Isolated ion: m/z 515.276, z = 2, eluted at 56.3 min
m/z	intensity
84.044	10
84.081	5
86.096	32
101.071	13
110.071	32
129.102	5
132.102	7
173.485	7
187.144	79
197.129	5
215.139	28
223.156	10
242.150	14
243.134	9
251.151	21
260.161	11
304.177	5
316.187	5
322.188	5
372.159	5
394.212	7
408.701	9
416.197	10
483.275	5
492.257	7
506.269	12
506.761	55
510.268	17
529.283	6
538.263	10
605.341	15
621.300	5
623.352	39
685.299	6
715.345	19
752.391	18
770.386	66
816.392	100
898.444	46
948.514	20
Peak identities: y1 +L (132.102); y2 +Q (260.161); b2 +HL (251.151); b3 +A (322.188); b5 +TS (510.268); b6 +L (623.352); b7 +M(ox) (770.386); b8 +Q (898.444); y2-H2O (242.150); y2-NH3 (243.134); b3-H2O (304.177); b5-H2O (492.257); b6-H2O (605.341); a2 (223.156); parent-CH4SO 2+ (483.275); parent-H2O 2+ (506.269); parent-NH3 2+ (506.761); immonium Q-NH3 (84.044); immonium L/I (86.096); immonium Q (101.071); immonium H (110.071)
Candidate: HLATSLM(ox)QL
Certainty: very strong, 99%
Alternatives: none
Modified residues: oxidation on M7 | Matched intensity: 55% | Protein match: Exocyst complex component 6B (EXOC6B, Q9Y2D4) | Location: 674-682 | Protein's organism: Homo sapiens
Likely interfering peptide: TLTGELHM(ox)I, charge 2, m/z 515.77; its peaks: b2 (215.139); b3 (316.187); y3 (416.197); y4 (529.283); y6 (715.345); b7 (752.391); y7 (816.392)

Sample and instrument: Derived from Homo sapiens. The sample: run type: fraction series; strain: SK-N-MC expressing HLA-A*02:01; material: cells; health: Ewing sarcoma; treatment: untreated; extract: HLA class I peptides (bb7.2 immunoprecipitation); fraction: 6. Enzyme field: none; sample not digested. The instrument in this experiment was Orbitrap Fusion.